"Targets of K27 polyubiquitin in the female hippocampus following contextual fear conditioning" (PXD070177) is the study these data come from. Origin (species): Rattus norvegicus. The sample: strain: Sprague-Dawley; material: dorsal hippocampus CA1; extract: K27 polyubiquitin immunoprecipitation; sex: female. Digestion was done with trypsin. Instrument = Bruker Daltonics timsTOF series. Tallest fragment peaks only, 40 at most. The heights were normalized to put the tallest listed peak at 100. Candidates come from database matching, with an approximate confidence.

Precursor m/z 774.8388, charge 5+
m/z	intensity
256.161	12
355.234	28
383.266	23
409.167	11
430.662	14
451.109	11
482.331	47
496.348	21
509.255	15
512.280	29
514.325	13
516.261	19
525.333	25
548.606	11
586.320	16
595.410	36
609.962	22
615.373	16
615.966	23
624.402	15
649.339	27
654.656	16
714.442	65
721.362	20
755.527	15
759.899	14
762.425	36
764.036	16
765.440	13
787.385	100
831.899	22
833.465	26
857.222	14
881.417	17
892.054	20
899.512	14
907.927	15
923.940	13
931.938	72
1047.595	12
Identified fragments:
m/z 512.280: y5
m/z 649.339: y6
m/z 762.425: y7
m/z 833.465: y8
m/z 714.442: y14^2
m/z 514.325: y15^3
m/z 787.385: b14^2
m/z 881.417: b16^2
m/z 931.938: b17^2
m/z 355.234: int. IAAV
m/z 383.266: int. LGVI
Candidates, best first:
- ASGRLGTRAM(ox)VYYMSTTIIAAVLGVILVLAIHPGNPK: toss-up, 45%
- ASGRLGTRAMVYYM(ox)STTIIAAVLGVILVLAIHPGNPK: toss-up, 45%
The site of the modification is ambiguous.